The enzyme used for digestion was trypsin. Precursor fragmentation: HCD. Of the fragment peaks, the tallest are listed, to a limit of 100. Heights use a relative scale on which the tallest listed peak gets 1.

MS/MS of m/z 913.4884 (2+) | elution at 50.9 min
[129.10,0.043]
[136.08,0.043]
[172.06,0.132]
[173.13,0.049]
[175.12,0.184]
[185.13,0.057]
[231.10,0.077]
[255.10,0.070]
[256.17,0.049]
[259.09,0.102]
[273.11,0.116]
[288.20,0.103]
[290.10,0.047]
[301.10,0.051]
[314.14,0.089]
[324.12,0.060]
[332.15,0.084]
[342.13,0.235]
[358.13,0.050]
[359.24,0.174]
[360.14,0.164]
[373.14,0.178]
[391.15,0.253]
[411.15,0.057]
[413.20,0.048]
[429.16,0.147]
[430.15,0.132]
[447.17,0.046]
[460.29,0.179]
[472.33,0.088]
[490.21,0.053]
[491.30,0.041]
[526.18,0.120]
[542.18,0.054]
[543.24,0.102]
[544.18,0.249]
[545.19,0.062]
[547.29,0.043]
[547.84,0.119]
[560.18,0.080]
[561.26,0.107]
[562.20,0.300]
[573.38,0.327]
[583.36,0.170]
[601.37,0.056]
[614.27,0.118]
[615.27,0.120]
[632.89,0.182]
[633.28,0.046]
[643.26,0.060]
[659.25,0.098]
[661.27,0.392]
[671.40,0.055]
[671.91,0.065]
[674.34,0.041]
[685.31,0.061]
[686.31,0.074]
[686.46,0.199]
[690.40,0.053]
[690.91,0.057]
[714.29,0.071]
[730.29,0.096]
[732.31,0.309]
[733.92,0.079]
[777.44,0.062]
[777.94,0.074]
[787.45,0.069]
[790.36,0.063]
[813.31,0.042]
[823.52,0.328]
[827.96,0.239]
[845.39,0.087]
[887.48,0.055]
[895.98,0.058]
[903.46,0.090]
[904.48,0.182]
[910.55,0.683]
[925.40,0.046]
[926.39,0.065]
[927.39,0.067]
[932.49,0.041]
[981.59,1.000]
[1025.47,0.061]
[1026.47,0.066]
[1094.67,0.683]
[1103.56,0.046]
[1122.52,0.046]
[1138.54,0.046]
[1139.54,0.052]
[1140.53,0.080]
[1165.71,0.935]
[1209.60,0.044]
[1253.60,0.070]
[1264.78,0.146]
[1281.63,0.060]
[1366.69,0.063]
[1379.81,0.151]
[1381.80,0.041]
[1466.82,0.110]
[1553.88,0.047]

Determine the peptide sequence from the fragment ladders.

Precursor m/z 913.4884 at 2+ works out to 1824.962 Da neutral mass.

The y ions, taken from the C-terminus, build up from water plus a proton (19.018):
y1 175.12: +156.10 = R
y2 288.20: +113.08 = L/I
y3 359.24: +71.04 = A
y4 460.29: +101.05 = T
y5 573.38: +113.09 = L/I
y6 686.46: +113.08 = L/I
y7 823.52: +137.06 = H
y8 910.55: +87.03 = S
y9 981.59: +71.04 = A
y10 1094.67: +113.08 = L/I
y11 1165.71: +71.04 = A
y12 1264.78: +99.07 = V
y13 1379.81: +115.03 = D
y15 1553.88: +174.07 = a mass that would fit S + S
Spacing between the final y ion and MH+: 272.09 = residues not identified by this step

b ions in order from the N-terminus, measured from a proton (1.007):
b(n) 172.06: +171.05 = a gap consistent with G + N
b(n) 273.11: +101.05 = T
b(n) 360.14: +87.03 = S
b(n) 447.17: +87.03 = S
b(n) 562.20: +115.03 = D
b(n) 661.27: +99.07 = V
b(n) 732.31: +71.04 = A
b(n) 845.39: +113.08 = L/I
b(n) 1140.53: +295.14 = residues not identified by this step
b(n) 1253.60: +113.07 = L/I
b(n) 1366.69: +113.09 = L/I

Reading, N- to C-terminus: (171.05 Da)TSSDVALASHLLTALR (unresolved stretches are given as masses). Any L could be I.

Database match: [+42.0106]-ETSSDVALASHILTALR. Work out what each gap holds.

171.05 = [+42.0106]-E (calculated 171.053)
Its calculated mass is 1824.958 Da, and the precursor gives 1824.962.

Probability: 0.99
Identified fragments:
| m/z | ion |
|---|---|
| 172.06 | b1+ |
| 175.12 | y1+ |
| 185.13 | int. AL |
| 255.10 | b2-H2O+ |
| 256.17 | int. ALA |
| 273.11 | b2+ |
| 288.20 | y2+ |
| 290.10 | int. SSD |
| 332.15 | a3+ |
| 342.13 | b3-H2O+ |
| 359.24 | y3+ |
| 360.14 | b3+ |
| 391.15 | int. TSSD |
| 429.16 | b4-H2O+ |
| 447.17 | b4+ |
| 460.29 | y4+ |
| 491.30 | y9++ |
| 547.84 | y10++ |
| 562.20 | b5+ |
| 573.38 | y5+ |
| 583.36 | y11++ |
| 632.89 | y12++ |
| 633.28 | a6+ |
| 643.26 | b6-H2O+ |
| 661.27 | b6+ |
| 686.46 | y6+ |
| 690.40 | y13++ |
| 690.91 | y13++ 13C |
| 714.29 | b7-H2O+ |
| 732.31 | b7+ |
| 733.92 | y14++ |
| 777.44 | y15++ |
| 777.94 | y15++ 13C |
| 823.52 | y7+ |
| 827.96 | y16++ |
| 845.39 | b8+ |
| 904.48 | parent-H2O++ |
| 910.55 | y8+ |
| 981.59 | y9+ |
| 1094.67 | y10+ |
| 1122.52 | b11-H2O+ |
| 1140.53 | b11+ |
| 1165.71 | y11+ |
| 1253.60 | b12+ |
| 1264.78 | y12+ |
| 1366.69 | b13+ |
| 1379.81 | y13+ |
| 1553.88 | y15+ |